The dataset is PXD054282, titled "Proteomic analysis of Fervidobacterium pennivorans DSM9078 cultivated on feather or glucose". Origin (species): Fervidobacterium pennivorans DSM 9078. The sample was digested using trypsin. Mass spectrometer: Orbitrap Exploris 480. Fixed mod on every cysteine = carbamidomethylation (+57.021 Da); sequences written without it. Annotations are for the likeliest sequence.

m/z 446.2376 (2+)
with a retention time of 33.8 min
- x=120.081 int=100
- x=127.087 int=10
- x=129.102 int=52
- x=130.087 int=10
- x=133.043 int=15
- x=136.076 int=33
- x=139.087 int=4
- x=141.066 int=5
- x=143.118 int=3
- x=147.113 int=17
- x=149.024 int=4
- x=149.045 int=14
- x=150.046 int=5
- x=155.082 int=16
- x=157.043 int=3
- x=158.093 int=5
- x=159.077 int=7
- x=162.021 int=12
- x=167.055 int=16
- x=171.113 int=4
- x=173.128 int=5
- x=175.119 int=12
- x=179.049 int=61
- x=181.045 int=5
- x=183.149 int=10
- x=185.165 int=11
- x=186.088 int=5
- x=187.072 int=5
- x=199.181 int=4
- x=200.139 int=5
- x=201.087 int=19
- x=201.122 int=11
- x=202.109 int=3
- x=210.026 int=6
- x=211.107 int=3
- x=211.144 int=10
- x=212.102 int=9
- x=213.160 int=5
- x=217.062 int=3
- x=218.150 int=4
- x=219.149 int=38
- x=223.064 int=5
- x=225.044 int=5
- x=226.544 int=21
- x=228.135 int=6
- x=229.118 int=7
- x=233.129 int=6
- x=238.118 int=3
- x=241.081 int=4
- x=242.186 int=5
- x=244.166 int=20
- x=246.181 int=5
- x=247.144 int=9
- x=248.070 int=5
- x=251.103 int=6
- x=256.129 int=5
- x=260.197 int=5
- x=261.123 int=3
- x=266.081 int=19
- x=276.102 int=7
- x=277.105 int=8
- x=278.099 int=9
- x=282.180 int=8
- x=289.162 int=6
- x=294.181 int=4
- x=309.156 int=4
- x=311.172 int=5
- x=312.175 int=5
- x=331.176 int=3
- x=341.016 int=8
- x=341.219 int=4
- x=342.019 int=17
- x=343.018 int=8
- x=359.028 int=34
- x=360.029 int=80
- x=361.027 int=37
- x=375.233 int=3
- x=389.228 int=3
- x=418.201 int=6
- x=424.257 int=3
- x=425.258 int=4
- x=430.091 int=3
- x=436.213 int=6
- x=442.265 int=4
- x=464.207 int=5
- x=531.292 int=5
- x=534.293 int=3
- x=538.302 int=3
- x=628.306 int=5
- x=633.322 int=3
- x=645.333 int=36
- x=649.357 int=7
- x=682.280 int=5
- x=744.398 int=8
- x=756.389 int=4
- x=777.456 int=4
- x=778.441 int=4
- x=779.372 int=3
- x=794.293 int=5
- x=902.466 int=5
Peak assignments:
immonium F 120.081
y1-NH3 158.093
y1 175.119
a2 219.149
b2 247.144
y2 289.162
y3 418.201
y4 531.292
y5-NH3 628.306
y5 645.333
y6 744.398
Proposed peptide: FVNLENR (firm)
Modifications: none
Calculated monoisotopic mass: 890.4610 Da
Bonds covered: 6 of 6
Observed mass: 890.461 Da